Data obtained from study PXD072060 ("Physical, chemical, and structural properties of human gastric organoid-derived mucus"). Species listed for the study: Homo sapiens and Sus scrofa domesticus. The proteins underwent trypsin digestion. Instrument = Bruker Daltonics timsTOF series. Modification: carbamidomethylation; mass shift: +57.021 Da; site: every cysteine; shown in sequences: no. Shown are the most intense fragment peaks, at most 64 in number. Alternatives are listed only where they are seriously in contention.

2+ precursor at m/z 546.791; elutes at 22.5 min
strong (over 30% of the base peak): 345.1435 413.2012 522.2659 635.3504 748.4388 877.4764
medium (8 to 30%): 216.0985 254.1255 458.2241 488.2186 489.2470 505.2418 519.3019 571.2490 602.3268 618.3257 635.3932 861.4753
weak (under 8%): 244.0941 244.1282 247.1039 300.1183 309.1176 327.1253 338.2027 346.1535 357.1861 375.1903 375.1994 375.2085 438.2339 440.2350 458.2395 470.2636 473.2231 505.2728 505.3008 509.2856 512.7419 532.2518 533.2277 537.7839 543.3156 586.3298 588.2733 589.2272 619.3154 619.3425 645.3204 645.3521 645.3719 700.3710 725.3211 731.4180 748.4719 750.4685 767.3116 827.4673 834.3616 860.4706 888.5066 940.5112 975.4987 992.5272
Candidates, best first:
1. TNEIIFNNK, probability 99%
Molecular formula: C48H77N13O16 | Bond coverage: 5 of 8 | Protein match: Mucin-5AC (MUC5AC, P98088) | Residues: 5000-5008 | Precursor neutral mass: 1091.567 Da | Stretches of unproven order: T1-N2, N7-K9
Explained peaks: 216.0985 b2, 244.0941 int(NE), 244.1282 y2-NH3, 327.1253 b3-H2O, 345.1435 b3, 357.1861 y3-H2O, 375.1994 y3, 458.2241 b4, 470.2636 int(NEII), 489.2470 int(IFNN), 505.2418 y4-NH3, 522.2659 y4, 537.7839 p-H2O^2+, 618.3257 y5-NH3, 635.3504 y5, 700.3710 b6-H2O, 731.4180 y6-NH3, 748.4388 y6, 877.4764 y7